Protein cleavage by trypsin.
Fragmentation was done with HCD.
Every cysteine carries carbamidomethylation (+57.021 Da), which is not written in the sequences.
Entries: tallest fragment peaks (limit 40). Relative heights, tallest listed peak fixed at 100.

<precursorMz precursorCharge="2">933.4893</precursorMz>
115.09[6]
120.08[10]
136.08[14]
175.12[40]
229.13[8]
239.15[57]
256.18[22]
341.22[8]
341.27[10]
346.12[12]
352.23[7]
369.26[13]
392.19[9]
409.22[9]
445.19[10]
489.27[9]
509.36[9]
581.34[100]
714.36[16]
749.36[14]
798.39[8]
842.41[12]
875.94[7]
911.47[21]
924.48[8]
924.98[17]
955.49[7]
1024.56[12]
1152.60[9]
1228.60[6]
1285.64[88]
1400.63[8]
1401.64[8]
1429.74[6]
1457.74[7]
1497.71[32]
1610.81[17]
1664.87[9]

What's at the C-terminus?
R (arginine).

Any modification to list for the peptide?
The answer is no.

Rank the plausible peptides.
VRLPDGCLLQGTFYAR (0.99)

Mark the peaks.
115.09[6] ?
120.08[10] imm. F
136.08[14] imm. Y
175.12[40] y1
229.13[8] y2-17
239.15[57] b2-17
256.18[22] b2
341.22[8] ?
341.27[10] a3
346.12[12] ?
352.23[7] b3-17
369.26[13] b3
392.19[9] y3-17
409.22[9] y3
445.19[10] ?
489.27[9] ?
509.36[9] ?
581.34[100] b5
714.36[16] y6
749.36[14] y13^2
798.39[8] b7
842.41[12] y7
875.94[7] ?
911.47[21] b8
924.48[8] prec-18^2
924.98[17] prec-17^2
955.49[7] y8
1024.56[12] b9
1152.60[9] ?
1228.60[6] ?
1285.64[88] y11
1400.63[8] ?
1401.64[8] ?
1429.74[6] ?
1457.74[7] ?
1497.71[32] y13
1610.81[17] y14
1664.87[9] ?

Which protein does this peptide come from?
UBX domain-containing protein 6 (UBXN6, Q9BZV1), residues 341 to 356.

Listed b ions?
b2, b3, b5, b7, b8 and b9.

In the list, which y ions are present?
y1, y3, y6, y7, y8, y11, y13 and y14.